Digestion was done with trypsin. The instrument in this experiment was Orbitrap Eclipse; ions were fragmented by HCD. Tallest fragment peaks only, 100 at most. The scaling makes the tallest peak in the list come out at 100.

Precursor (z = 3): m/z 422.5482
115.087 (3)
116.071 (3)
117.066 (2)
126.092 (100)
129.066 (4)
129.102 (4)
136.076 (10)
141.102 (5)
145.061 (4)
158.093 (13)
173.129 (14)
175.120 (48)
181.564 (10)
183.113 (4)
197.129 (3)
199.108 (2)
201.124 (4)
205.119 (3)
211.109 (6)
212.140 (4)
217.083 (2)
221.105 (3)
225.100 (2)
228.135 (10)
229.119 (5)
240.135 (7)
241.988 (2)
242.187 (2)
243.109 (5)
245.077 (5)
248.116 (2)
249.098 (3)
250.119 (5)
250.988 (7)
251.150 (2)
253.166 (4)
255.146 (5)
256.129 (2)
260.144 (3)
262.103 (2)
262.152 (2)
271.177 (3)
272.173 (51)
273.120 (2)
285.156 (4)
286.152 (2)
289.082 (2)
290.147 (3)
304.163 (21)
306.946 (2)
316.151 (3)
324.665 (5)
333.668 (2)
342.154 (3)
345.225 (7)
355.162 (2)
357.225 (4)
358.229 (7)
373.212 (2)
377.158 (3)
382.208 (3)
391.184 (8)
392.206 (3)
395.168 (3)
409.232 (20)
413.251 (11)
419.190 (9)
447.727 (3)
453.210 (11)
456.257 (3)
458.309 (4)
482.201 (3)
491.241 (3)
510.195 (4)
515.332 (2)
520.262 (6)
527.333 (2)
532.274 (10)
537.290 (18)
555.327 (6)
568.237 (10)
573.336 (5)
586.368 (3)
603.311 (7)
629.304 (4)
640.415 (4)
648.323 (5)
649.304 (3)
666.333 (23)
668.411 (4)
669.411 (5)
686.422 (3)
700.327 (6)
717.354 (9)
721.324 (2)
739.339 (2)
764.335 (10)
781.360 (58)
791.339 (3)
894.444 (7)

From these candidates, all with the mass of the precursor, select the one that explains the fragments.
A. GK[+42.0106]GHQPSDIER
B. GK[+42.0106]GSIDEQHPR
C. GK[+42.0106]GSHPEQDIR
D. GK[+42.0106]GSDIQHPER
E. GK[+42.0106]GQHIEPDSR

The answer is GK[+42.0106]GSIDEQHPR, option B. The b and y ions that match come to 6 for A, 14 for B, 6 for C, 9 for D and 5 for E.

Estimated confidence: 99%
Annotation:
y1 +R: 175.120
y2 +P: 272.173
y3 +H: 409.232
y3^2: 205.119
y4 +Q: 537.290
y5 +E: 666.333
y5^2: 333.668
y6 +D: 781.360
y6^2: 391.184
y7 +I: 894.444
y7^2: 447.727
y8^2 +S: 491.241
b2 +GK[+42.0106]: 228.135
b3 +G: 285.156
y1-NH3: 158.093
y2-NH3: 255.146
y3-NH3: 392.206
y4-NH3: 520.262
y5-H2O: 648.323
y5-NH3: 649.304
y5-H2O^2: 324.665
y6-NH3: 764.335
b2-NH3: 211.109
b4-NH3: 355.162
int GS-CO: 117.066
int GS: 145.061
int SI-CO: 173.129
int SI-H2O: 183.113
int SI: 201.124
int DE-CO: 217.083
int ID: 229.119
int DE: 245.077
int SID: 316.151
int EQH-H2O: 377.158
int EQH: 395.168
int DEQH: 510.195
immonium K(ac)-NH3: 126.092